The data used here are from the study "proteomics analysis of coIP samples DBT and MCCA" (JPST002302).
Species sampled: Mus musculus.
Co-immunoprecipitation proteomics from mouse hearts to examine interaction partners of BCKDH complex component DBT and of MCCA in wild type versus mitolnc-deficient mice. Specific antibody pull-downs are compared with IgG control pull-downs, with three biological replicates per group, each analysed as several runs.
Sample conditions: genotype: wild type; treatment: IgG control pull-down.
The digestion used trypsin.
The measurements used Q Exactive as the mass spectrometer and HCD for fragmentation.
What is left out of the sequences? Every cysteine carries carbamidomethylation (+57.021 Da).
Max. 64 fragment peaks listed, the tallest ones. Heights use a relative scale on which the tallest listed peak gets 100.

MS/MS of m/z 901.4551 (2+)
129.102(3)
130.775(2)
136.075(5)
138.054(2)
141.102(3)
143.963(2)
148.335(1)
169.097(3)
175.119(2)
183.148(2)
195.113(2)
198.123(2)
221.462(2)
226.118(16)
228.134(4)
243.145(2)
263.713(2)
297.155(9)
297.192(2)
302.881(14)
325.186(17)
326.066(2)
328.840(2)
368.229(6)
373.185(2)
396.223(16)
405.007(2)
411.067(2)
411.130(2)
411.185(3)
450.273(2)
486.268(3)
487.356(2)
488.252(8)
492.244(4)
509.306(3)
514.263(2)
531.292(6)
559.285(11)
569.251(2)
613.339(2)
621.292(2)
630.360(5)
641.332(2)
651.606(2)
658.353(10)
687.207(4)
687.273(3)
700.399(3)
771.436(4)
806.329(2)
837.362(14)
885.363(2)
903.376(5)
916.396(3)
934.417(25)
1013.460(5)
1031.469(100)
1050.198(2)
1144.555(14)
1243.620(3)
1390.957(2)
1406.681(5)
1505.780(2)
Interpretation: APQVYVLPPPAEEM[Dioxidation]TK
Reliability: 0.90
Modified residues: dioxidation on M14 | Calculated mass: 1800.8968 Da | Error: -0.6 ppm | Explained intensity: 78% | Order not fixed by the main ion series: A1-P2, P10-E13, M14-K16
Marked peaks: 129.102 [y1-H2O] | 136.075 [Y immonium] | 141.102 [a2] | 169.097 [b2] | 195.113 [internal PP] | 198.123 [internal PQ-CO] | 226.118 [internal PQ] | 228.134 [internal QV] | 297.155 [b3] | 325.186 [internal PQV] | 368.229 [a4] | 396.223 [b4] | 411.185 [y3] | 488.252 [internal PQVY] | 492.244 [internal PPPAE] | 531.292 [a5] | 559.285 [b5] | 630.360 [a6] | 641.332 [b6-NH3] | 658.353 [b6] | 700.399 [internal PQVYVL] | 771.436 [b7] | 837.362 [y7] | 916.396 [y8-H2O] | 934.417 [y8] | 1013.460 [y9-H2O] | 1031.469 [y9] | 1144.555 [y10] | 1243.620 [y11] | 1406.681 [y12]